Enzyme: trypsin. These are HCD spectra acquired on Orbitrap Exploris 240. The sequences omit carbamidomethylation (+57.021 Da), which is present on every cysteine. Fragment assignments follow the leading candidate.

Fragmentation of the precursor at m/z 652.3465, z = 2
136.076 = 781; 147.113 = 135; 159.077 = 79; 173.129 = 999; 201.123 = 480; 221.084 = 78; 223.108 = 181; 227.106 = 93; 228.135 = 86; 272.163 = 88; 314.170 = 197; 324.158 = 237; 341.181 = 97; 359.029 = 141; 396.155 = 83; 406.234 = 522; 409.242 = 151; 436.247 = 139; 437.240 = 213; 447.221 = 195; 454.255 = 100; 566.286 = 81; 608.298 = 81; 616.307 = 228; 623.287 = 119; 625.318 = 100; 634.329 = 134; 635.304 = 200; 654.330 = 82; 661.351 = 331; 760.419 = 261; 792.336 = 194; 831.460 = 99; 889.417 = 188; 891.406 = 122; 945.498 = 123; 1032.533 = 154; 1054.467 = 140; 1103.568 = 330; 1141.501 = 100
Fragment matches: 147.113 y1, 447.221 y4, 661.351 y6, 760.419 y7, 831.460 y8, 945.498 y9, 1032.533 y10, 1103.568 y11, 201.123 b2, 272.163 b3, 341.181 b4-H2O, 173.129 a2, 159.077 int. AS, 228.135 int. IN
Suggested sequence: TVASNAVTINGEK (prob. 0.99)
PTMs: none; Chemical formula: C54H94N16O21; Calculated monoisotopic mass: 1302.6779 Da; Precursor error: +0.4 ppm; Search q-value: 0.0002; Neutral mass: 1302.678 Da; Order not shown by the fragments: T1-V2, T8-I9, N10-E12
Looks chimeric with: YSYVDENGETK (2+), giving 792.336 y7, 891.406 y8, 1054.467 y9, 1141.501 y10